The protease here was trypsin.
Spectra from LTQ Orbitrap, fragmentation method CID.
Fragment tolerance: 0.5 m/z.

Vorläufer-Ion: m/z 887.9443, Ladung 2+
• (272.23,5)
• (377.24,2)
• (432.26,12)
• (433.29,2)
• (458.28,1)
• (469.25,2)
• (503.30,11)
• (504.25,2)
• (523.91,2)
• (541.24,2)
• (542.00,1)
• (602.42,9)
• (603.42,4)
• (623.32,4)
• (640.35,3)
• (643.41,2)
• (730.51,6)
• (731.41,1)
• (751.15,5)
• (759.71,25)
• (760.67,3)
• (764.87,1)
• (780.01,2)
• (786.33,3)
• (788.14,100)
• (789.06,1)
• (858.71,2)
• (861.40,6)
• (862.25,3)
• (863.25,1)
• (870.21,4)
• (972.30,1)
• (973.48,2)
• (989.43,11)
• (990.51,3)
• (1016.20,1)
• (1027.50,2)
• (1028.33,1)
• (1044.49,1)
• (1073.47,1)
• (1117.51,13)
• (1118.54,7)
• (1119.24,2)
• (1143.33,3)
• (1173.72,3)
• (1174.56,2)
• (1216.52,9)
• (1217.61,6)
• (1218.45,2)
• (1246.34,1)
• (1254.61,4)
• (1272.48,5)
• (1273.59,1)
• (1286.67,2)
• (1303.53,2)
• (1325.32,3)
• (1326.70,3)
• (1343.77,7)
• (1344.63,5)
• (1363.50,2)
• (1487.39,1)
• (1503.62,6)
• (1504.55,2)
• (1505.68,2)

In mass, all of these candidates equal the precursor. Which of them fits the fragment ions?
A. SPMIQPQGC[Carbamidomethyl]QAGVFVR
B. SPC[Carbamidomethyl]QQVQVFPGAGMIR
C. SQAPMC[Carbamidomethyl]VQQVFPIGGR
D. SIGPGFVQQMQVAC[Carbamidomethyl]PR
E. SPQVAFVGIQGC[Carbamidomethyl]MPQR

D

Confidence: 99%
Assigned peaks:
y2 272.23
y3 432.26
y4 503.30
y5 602.42
y6 730.51
y7 861.40
y8 989.43
y9 1117.51
y10 1216.52
y13++ 759.71
y14++ 788.14
b8 786.33
b11 1173.72
b12 1272.48
b13 1343.77
b14 1503.62
b6-H2O 541.24
b7-H2O 640.35
b12-H2O 1254.61
b13-NH3 1326.70
y3 M+1 433.29
y4 M+1 504.25
y5 M+1 603.42
y6 M+1 731.41
y7 M+1 862.25
y8 M+1 990.51
y9 M+1 1118.54
b11 M+1 1174.56
y10 M+1 1217.61
b12 M+1 1273.59
b13 M+1 1344.63
b14 M+1 1504.55